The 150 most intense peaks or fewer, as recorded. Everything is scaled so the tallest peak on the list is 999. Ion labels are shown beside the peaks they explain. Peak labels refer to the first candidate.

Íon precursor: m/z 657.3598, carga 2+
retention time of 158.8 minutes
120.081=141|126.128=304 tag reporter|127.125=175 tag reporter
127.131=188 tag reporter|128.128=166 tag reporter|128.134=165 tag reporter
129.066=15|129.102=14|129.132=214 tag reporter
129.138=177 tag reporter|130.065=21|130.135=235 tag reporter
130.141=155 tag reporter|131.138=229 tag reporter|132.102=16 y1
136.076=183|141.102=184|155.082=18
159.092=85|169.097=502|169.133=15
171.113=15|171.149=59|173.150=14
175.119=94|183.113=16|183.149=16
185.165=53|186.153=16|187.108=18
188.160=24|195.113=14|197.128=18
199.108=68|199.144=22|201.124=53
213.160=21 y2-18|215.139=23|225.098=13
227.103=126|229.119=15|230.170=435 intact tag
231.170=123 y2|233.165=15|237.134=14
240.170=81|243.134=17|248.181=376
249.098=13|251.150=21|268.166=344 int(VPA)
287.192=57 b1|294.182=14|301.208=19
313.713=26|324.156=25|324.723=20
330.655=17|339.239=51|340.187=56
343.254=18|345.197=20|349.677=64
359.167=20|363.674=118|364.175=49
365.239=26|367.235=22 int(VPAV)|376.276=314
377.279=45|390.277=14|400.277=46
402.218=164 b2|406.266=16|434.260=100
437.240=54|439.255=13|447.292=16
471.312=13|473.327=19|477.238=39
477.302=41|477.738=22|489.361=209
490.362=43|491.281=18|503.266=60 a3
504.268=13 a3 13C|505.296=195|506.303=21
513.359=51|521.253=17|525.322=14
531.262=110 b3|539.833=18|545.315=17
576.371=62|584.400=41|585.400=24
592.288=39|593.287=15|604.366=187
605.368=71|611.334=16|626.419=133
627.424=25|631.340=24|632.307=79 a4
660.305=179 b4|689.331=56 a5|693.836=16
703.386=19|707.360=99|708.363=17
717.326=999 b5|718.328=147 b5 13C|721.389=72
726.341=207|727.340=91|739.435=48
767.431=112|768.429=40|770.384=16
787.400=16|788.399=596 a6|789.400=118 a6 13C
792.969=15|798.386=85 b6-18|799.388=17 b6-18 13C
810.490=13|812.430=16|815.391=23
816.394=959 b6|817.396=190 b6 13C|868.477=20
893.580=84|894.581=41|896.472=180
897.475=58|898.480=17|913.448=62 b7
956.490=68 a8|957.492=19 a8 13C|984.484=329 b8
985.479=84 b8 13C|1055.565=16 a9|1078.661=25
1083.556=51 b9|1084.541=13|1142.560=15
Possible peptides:
* (tmt)-GDEEGVPAVVI (99%)
Mods: a TMT 6/10/11-plex tag on the N-terminus
Molecular formula: C55[13C]4H97N12[15N]O20
Monoisotopic mass: 1312.7077 Da
Mass error: -2.0 ppm
Bonds covered: 10 of 10
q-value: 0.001
Protein's organism: Homo sapiens
Order not shown by the fragments: none

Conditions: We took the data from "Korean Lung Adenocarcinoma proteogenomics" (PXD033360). The sample is from Homo sapiens. The protease used was trypsin. The measurements used Q Exactive as the mass spectrometer and HCD for fragmentation.